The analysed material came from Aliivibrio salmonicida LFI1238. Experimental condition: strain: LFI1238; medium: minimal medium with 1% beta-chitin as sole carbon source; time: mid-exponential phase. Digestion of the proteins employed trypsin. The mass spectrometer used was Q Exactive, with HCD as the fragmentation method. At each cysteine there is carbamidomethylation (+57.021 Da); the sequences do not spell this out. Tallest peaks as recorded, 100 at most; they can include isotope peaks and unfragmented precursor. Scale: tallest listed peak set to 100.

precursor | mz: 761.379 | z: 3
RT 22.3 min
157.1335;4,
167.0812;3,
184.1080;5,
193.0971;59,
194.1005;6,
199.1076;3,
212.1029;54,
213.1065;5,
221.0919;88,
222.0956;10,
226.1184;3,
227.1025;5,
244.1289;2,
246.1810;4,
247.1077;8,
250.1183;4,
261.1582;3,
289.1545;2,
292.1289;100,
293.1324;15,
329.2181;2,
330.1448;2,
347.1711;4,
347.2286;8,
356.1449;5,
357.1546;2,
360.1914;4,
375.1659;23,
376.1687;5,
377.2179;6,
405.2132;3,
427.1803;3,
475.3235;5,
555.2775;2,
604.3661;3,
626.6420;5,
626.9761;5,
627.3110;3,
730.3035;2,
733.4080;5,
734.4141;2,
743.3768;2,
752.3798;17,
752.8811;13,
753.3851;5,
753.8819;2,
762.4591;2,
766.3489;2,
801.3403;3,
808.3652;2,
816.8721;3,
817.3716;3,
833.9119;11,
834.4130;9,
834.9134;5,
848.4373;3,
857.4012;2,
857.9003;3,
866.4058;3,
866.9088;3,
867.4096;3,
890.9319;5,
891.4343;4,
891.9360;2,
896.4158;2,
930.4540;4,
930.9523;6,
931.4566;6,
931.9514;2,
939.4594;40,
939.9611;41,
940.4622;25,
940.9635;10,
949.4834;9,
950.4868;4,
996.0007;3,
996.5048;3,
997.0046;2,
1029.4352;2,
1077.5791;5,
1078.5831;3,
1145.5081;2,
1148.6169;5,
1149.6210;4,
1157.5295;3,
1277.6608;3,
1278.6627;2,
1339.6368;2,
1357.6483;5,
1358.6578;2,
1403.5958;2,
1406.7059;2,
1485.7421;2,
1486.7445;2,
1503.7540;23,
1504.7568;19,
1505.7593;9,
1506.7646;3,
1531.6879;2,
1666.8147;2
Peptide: GYALPNYPEEAKTDEEKTVK
Match confidence: 99%
Elemental formula: C101H156N24O36; Monoisotopic mass: 2281.1114 Da; Share of listed intensity explained: 88%; Bond coverage: 17 of 19; Protein: Isocitrate dehydrogenase [NADP] (icd, B6EIM0); Location: 106-125; Observed mass: 2281.115 Da
Assigned peaks: b3 (292.1289), b2 (221.0919), a2 (193.0971), internal PN (212.1029), y16 2+ M+1 (939.9611), y16 2+ (939.4594), y16 2+ M+2 (940.4622), internal PNY (375.1659), y13 (1503.7540), y13 M+1 (1504.7568), y13 2+ (752.3798), b3 M+1 (293.1324), y13 2+ M+1 (752.8811), y14 2+ (833.9119), b2 M+1 (222.0956), y16 2+ M+3 (940.9635), y14 2+ M+1 (834.4130), y8 (949.4834), y13 M+2 (1505.7593), y3 (347.2286), y16-NH3 2+ (930.9523), y16-NH3 2+ M+1 (931.4566), a2 M+1 (194.1005), a4 (377.2179), y13 2+ M+2 (753.3851), y15 2+ (890.9319), internal PEE (356.1449), y6 (733.4080), y10 (1148.6169), internal PN M+1 (213.1065), internal PN-CO (184.1080), y4 (475.3235), y9 (1077.5791), internal PE (227.1025), y14 2+ M+2 (834.9134), internal PNY M+1 (376.1687), y16-H2O 2+ (930.4540), y15 2+ M+1 (891.4343), y2 (246.1810), y8 M+1 (950.4868), y10 M+1 (1149.6210), y17 2+ M+1 (996.5048), internal PEEA (427.1803), y7 (848.4373), b4 (405.2132), y17 2+ (996.0007), internal PE-CO (199.1076), y5 (604.3661), y11 (1277.6608), y13 M+3 (1506.7646), y9 M+1 (1078.5831), y13-H2O (1485.7421), internal PEEAK (555.2775), y12 (1406.7059), y16-NH3 2+ M+2 (931.9514), y13-H2O 2+ (743.3768), internal PNYPEE (730.3035), y13-H2O M+1 (1486.7445), y15 2+ M+2 (891.9360), y11 M+1 (1278.6627), y13 2+ M+3 (753.8819), y6 M+1 (734.4141), y17 2+ M+2 (997.0046), y14 (1666.8147), b14-H2O 2+ (766.3489), y3-H2O (329.2181)